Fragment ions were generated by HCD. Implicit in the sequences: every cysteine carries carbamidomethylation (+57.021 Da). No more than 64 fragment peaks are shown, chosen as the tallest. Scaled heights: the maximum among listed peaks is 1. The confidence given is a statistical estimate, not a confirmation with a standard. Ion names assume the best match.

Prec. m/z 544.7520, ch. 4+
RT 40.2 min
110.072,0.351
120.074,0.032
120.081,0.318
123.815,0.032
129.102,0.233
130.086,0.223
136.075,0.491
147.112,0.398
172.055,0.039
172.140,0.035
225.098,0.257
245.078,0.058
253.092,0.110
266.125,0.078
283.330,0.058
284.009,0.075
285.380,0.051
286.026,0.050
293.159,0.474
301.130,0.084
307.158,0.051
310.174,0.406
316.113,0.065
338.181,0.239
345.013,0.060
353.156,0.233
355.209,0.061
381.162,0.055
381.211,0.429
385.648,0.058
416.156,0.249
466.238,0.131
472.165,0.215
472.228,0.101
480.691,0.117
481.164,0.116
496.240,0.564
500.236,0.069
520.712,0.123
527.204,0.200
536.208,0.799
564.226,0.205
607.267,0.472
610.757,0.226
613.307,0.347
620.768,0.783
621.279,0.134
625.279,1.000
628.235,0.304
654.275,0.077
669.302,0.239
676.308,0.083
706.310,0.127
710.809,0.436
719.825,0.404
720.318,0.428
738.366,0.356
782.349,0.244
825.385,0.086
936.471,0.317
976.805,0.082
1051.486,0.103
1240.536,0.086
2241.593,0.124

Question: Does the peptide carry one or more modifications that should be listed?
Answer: No.

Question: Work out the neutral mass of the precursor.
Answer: The value is 2174.979 Da, the product of (m/z − 1.00728) and 4.

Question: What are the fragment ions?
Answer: 147.112 = y1 | 310.174 = y2 | 381.211 = y3 | 496.240 = y4 | 625.279 = y5 | 738.366 = y6 | 936.471 = y8 | 1051.486 = y9 | 676.308 = y11^2 | 782.349 = y13^2 | 338.181 = b3 | 466.238 = b4 | 613.307 = b5 | 307.158 = b5^2 | 825.385 = b7 | 1240.536 = b10 | 620.768 = b10^2 | 669.302 = b11^2 | 719.825 = b12^2 | 129.102 = y1-H2O | 130.086 = y1-NH3 | 607.267 = y5-H2O | 710.809 = b12-H2O^2 | 225.098 = int. SH | 245.078 = int. ED | 253.092 = int. HD | 266.125 = int. HQ | 301.130 = int. YH | 316.113 = int. EDA | 353.156 = int. SHQ | 416.156 = int. DYH | 628.235 = int. PDYHD | 110.072 = H immonium | 120.081 = F immonium | 136.075 = Y immonium

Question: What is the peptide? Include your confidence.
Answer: {"ISHQFPDYHDPTIEDAYK": "very high"}